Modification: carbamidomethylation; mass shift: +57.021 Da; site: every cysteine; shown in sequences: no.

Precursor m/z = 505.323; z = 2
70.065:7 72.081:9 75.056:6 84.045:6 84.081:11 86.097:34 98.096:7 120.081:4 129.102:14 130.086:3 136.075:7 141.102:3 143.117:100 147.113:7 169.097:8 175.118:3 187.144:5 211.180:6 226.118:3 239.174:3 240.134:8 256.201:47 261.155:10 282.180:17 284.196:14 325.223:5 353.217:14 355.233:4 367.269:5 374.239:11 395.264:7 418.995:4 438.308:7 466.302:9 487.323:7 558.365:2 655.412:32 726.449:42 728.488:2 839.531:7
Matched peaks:
ion	m/z
y1 +K	147.11
y3 +NL	374.24
y4 +L	487.32
y1-H2O	129.10
y1-NH3	130.09
P immonium	70.07
V immonium	72.08
K-NH3 immonium	84.08
L/I immonium	86.10
Plausible peptides:
1) VTPKPLNLK 90%
Intensity explained: 20% | Bond coverage: 3 of 8 | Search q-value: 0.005 | Protein match: Putative carboxypeptidase regulatory region-containing (A0A3Q0KNW9) | Protein's organism: Schistosoma mansoni

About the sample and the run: The origin of the sample is Schistosoma mansoni. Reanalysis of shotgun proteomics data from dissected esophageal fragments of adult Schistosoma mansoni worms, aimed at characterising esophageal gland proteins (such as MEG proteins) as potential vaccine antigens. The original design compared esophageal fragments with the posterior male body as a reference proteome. The digesting enzyme was trypsin. Instrument | Q Exactive HF.